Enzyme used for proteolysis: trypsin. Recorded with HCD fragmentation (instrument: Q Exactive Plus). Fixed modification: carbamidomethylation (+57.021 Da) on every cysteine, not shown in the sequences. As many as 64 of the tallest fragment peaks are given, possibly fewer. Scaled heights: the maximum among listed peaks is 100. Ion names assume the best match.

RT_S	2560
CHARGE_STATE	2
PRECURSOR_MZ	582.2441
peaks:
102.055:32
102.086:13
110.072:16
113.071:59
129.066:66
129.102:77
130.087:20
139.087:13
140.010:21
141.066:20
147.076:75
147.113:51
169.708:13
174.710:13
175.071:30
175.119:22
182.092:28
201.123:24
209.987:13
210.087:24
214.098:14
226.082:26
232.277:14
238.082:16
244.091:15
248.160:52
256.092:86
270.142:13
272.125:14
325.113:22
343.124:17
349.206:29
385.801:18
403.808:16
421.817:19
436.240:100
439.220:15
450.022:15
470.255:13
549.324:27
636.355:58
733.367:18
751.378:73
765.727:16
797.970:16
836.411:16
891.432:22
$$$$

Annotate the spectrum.
y_1 147.11 | y_2 248.16 | y_3 349.21 | y_4 436.24 | y_5 549.32 | y_6 636.36 | y_7 751.38 | b_2 175.07 | y_1-H2O 129.10 | y_1-NH3 130.09 | y_7-H2O 733.37 | y_9-H3PO4 891.43 | b_3-H3PO4 244.09 | a_2 147.08 | SL internal 201.12

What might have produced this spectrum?
  SSS[+79.9663]ADSLSTTK | strong

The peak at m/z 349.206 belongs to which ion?
What appears at m/z 349.206 is y_3, namely the last 3 residues (TTK), charge 1+.